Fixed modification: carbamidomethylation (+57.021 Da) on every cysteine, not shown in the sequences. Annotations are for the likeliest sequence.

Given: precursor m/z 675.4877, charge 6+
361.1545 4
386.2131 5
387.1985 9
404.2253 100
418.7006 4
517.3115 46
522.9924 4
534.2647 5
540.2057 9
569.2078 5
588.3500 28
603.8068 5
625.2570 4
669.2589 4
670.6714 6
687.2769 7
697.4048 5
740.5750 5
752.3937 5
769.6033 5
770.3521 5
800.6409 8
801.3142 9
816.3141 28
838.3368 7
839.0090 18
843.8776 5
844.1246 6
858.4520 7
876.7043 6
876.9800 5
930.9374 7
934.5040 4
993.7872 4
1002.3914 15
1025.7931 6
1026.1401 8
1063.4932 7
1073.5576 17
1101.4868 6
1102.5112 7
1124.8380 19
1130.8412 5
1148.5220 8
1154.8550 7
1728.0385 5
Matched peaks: 404.23 y3; 517.31 y4; 816.31 b7; 588.35 y5; 1002.39 b8; 387.20 y3-NH3; 540.21 b5; 800.64 b19³⁺; 838.34 b20³⁺; 687.28 b6; 1101.49 b27³⁺; 386.21 y3-H2O; 669.26 b6-H2O
Rank 1: HSEDAFEWYVNNMHHEEDELILVHVLDSAAIQTR, 0.90
Calculated monoisotopic mass: 4046.8857 Da; Precursor mass error: -0.8 ppm; Explained intensity: 55%; Cleavages seen: 10 of 33; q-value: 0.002; Source protein: UspA domain-containing protein (NEMVEDRAFT_v1g236573, A7RRQ2); Location: 21-54; Taxon: Nematostella vectensis; Measured neutral mass: 4046.883 Da; Order not fixed by the main ion series: H1-A5, Y9-E19, I21-D27, S28-A29, Q32-R34

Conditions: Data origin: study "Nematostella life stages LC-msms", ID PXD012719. The biological source of the sample is Nematostella vectensis. The protease used was trypsin. MS2 spectra: HCD, acquired on Q Exactive.